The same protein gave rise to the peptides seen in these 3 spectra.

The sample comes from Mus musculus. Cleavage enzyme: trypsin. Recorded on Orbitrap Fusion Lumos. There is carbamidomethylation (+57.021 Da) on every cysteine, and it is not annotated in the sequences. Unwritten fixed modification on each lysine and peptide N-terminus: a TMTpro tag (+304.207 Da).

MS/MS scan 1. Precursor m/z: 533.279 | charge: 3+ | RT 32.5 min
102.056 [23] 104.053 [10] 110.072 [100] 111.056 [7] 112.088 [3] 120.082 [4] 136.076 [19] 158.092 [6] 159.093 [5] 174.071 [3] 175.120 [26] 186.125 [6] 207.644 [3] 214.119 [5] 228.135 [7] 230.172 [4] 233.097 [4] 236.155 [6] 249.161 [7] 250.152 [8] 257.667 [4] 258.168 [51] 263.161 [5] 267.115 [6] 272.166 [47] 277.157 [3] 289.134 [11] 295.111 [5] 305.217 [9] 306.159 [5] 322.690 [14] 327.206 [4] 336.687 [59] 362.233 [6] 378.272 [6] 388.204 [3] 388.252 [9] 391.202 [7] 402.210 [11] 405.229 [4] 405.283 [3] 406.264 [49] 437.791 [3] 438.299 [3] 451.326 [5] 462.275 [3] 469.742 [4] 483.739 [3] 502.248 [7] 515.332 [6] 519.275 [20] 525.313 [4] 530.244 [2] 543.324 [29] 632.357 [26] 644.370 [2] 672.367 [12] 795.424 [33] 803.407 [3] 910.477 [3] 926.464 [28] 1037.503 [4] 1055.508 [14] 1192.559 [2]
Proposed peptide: THEMYLNVMR
How sure: 99%
Matched peaks: y1 175.12, y2 306.16, y3 405.23, y4 519.28, y5 632.36, y6 795.42, y7 926.46, y8 1055.51, y9 1192.56, b1 406.26, b2 543.32, b2++ 272.17, b3 672.37, b3++ 336.69, b4 803.41, b4++ 402.21, b5++ 483.74, y1-NH3 158.09, y2-NH3 289.13, y3-NH3 388.20, y4-NH3 502.25, y8-H2O 1037.50, b2-H2O 525.31, b2-H2O++ 263.16, a1 378.27, a2 515.33, a3 644.37, internal NV-CO 186.13, internal NV 214.12, internal LN 228.14, internal YL-CO 249.16, internal YL 277.16, internal MY 295.11, internal LNV 327.21, internal YLN 391.20, imm. E 102.06, imm. M 104.05, imm. H 110.07, imm. R-NH3 112.09, imm. Y 136.08, cleaved tag 305.22

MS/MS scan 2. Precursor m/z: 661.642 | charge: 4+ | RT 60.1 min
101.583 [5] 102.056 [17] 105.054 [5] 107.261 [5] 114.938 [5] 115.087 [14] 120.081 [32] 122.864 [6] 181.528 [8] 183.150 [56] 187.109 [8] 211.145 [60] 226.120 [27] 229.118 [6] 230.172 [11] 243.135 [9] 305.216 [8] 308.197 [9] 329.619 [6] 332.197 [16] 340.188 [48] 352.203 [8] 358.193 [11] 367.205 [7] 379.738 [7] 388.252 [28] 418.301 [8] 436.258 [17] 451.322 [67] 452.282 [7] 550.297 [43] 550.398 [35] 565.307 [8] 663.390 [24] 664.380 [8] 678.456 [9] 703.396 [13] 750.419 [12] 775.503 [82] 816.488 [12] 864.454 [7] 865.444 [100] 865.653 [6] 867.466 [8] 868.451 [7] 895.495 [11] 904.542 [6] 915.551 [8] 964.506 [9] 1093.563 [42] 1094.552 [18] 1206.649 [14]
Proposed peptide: MNLSDVELIPLPLEPQVK
How sure: 99%
Matched peaks: y1 451.32, y2 550.40, y3 678.46, y4 775.50, y4++ 388.25, y5 904.54, b1 436.26, b2 550.30, b3 663.39, b4 750.42, b5 865.44, b6 964.51, b7 1093.56, b8 1206.65, y4-NH3++ 379.74, internal IP-CO 183.15, internal IP 211.15, internal PQ 226.12, internal VE 229.12, internal EL 243.14, internal PLP 308.20, internal PLE 340.19, imm. E 102.06, cleaved tag 305.22

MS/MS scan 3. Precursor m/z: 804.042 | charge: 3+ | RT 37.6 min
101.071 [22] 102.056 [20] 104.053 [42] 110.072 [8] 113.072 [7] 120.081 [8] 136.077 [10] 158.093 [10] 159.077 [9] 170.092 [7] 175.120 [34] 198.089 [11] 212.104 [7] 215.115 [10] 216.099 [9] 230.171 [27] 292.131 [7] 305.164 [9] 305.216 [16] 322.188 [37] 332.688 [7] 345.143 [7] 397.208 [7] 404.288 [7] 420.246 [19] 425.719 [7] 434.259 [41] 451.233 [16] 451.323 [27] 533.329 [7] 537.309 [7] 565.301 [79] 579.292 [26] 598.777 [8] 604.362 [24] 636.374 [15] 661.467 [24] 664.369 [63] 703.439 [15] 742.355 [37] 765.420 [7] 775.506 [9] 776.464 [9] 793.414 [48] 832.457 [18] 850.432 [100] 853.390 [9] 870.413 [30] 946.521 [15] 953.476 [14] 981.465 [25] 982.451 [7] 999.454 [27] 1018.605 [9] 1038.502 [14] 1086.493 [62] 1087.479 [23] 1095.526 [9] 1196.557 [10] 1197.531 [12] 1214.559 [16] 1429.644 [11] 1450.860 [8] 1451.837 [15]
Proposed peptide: EMVEGMGGTQSEQYQEFR
How sure: 99%
Matched peaks: y1 175.12, y2 322.19, y3 451.23, y4 579.29, y5 742.36, y6 870.41, y7 999.45, y8 1086.49, y9 1214.56, y12 1429.64, b1 434.26, b2 565.30, b3 664.37, b4 793.41, b5 850.43, b6 981.47, b7 1038.50, b8 1095.53, b9 1196.56, y1-NH3 158.09, y2-NH3 305.16, y6-NH3 853.39, y9-NH3 1197.53, y9-H2O++ 598.78, a2 537.31, a3 636.37, a4 765.42, a6 953.48, internal GT 159.08, internal QS-H2O 198.09, internal QS 216.10, internal QY 292.13, internal QSE 345.14, imm. Q 101.07, imm. E 102.06, imm. M 104.05, imm. F 120.08, imm. Y 136.08, cleaved tag 305.22
Probably co-isolated: DLAVENPIK, 2+, precursor 803.99. Ions: y1 451.32, b2 533.33, b3 604.36, b4 703.44, y4 775.51, b6 946.52

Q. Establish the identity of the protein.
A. Phosphatidylinositol 3-kinase catalytic subunit type 3 (Pik3c3, Q6PF93).

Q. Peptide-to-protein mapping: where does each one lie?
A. THEMYLNVMR (513-522), MNLSDVELIPLPLEPQVK (583-600), EMVEGMGGTQSEQYQEFR (782-799).

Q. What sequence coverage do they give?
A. The coverage comes to 46 of 887 residues, or 5%.